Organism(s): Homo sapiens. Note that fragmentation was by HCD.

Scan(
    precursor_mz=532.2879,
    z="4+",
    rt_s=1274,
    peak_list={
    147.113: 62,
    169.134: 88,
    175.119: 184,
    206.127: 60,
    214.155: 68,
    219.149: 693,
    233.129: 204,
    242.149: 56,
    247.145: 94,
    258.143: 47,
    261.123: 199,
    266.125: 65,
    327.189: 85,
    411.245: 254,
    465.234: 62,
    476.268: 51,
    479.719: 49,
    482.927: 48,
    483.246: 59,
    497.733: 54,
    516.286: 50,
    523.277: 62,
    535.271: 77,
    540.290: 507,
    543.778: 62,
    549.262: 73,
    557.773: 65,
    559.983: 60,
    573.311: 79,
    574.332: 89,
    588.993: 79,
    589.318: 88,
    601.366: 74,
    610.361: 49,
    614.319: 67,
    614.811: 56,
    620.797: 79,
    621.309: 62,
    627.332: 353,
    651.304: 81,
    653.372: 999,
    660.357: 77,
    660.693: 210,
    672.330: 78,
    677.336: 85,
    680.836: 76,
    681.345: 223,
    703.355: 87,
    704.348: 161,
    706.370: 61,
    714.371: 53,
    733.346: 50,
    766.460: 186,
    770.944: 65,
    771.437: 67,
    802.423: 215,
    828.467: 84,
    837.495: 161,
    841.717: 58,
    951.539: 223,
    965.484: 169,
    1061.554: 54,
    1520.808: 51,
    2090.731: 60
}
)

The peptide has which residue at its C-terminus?
Arginine, i.e. R.

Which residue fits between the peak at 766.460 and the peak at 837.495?
The interval measures 71.035 and matches alanine (A), residue mass 71.037.

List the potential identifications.
FVDSHHQKPVNAIIEHVR, probability 0.99

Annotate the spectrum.
y5	653.37
a2	219.15
y4	540.29
y16+++	627.33
y3	411.25
y8	951.54
y6	766.46
y1	175.12
y7	837.50
b2	247.15
y10++	574.33
y5++	327.19
y15+++	588.99
b12-NH3++	672.33
y17+++	660.36
b12++	680.84
y13++	770.94
internal HQ	266.13
y3++	206.13
y14+++	559.98
y8++	476.27

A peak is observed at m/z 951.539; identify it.
At m/z 951.539: y8, corresponding to the last 8 residues (NAIIEHVR), charge 1+.

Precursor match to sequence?
Against the calculated m/z of 532.2868, the error is +2.1 ppm.